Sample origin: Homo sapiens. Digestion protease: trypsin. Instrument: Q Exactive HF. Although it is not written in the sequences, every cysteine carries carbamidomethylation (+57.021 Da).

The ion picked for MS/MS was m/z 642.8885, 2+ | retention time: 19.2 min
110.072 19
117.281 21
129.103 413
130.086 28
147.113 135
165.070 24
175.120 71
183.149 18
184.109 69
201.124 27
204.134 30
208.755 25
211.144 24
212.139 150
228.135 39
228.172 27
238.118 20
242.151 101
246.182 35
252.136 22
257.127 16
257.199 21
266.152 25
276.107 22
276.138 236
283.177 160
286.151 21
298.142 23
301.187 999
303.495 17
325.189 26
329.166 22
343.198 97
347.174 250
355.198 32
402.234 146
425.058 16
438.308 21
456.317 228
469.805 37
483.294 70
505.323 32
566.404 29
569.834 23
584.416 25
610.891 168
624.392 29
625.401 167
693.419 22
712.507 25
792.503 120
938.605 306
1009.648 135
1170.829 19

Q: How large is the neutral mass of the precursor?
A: 1283.762 Da = 2 × (m/z − 1.00728).

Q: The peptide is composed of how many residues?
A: Number of residues: 11.

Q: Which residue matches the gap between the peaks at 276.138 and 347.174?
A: Peak-to-peak difference 71.036; matches alanine (A), residue mass 71.037.

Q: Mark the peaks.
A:
y1 +K 147.113
y2 +V 246.182
y4 +PL 456.317
y5 +K 584.416
y6 +K 712.507
y8 +PE 938.605
y8^2 469.805
y9 +A 1009.648
y9^2 505.323
b2 +M[Oxidation]K 276.138
b3 +A 347.174
b10^2 569.834
y1-H2O 129.103
y1-NH3 130.086
y2-H2O 228.172
y4-H2O 438.308
b2-CH4SO 212.139
b3-CH4SO 283.177
b3-H2O 329.166
precursor-CH4SO^2 610.891
internal PEK 355.198
internal PEKK 483.294

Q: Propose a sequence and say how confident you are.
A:
* M[Oxidation]KAPEKKPLVK	0.99

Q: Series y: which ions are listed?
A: y1, y2, y4, y5, y6, y8 and y9.

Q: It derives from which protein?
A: Catenin alpha-1 (CTNNA1, P35221), residues 861 to 871 (other genes whose proteins hold it: 1).

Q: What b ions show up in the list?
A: b2, b3 and b10.